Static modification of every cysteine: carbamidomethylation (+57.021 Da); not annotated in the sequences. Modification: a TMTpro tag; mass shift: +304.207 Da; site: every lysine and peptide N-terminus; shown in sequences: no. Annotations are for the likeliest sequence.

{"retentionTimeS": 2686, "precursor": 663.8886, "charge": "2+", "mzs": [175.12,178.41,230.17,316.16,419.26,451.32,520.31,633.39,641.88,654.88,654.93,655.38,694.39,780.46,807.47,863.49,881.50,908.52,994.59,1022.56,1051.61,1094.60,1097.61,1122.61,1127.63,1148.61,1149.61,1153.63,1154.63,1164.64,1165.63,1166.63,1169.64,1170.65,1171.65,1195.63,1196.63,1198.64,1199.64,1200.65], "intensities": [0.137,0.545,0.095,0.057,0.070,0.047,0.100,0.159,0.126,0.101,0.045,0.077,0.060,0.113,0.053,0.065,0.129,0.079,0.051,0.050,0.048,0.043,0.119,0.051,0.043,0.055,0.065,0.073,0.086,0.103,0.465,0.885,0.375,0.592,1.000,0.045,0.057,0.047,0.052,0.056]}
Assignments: y1 at 175.12 | y6 at 694.39 | y7 at 807.47 | y8 at 908.52 | b1 at 419.26 | b2 at 520.31 | b3 at 633.39 | b4 at 780.46 | b5 at 881.50 | b6 at 994.59 | b7 at 1051.61 | y3-17 at 316.16 | b5-18 at 863.49 | precursor-18^2 at 654.88 | precursor-17^2 at 655.38
Proposed peptide: NTIFTLGTR [99%]
Molecular formula: C53[13C]7H100N14[15N]2O17 | Mass error: -0.1 ppm | Matched intensity: 20% | Bonds covered: 8 of 8 | Protein: Vacuolar protein sorting-associated protein 52 homolog (VPS52, Q8N1B4) | Residues: 342-350 | Protein's organism: Homo sapiens | Observed mass: 1325.763 Da | Order taken from the database: none

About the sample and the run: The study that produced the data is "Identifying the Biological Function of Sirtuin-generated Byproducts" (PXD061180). Sample species: Homo sapiens. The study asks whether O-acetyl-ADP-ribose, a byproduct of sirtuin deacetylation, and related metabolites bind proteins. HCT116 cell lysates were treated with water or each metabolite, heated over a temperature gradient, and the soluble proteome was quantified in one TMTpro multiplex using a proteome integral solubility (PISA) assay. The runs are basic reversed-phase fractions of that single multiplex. Conditions of this sample: strain: HCT116; material: cell lysate; extract: soluble fraction after 48-58 °C heat gradient; multiplexed treatments: water control, O-acetyl-ADP-ribose, ADP-ribose, nicotinamide, NAD, AMP (1 mM each). Digestion: trypsin. Fragmentation: HCD; instrument: Orbitrap Fusion Lumos.